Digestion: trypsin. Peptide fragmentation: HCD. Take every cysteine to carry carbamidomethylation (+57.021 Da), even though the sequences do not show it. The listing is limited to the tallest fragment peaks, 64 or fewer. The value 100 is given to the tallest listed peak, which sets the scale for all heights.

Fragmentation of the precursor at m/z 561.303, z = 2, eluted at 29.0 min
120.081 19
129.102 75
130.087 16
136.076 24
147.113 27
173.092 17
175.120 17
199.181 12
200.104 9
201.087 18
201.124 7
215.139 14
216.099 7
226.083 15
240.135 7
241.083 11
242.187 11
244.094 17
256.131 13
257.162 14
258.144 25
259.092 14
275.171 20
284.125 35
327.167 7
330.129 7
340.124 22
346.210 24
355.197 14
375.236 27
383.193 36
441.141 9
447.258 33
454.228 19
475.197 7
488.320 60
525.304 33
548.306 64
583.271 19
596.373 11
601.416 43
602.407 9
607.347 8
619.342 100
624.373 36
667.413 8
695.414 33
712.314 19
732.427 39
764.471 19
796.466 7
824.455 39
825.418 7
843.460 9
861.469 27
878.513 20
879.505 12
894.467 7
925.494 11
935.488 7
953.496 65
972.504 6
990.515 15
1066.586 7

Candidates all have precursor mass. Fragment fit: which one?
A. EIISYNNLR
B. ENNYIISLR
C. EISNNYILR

B, namely ENNYIISLR.

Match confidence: 0.98
Fragment ions: 175.120 y1; 375.236 y3; 488.320 y4; 764.471 y6; 878.513 y7; 244.094 b2; 226.083 b2-H2O; 340.124 b3-H2O; 216.099 a2; 136.076 immonium Y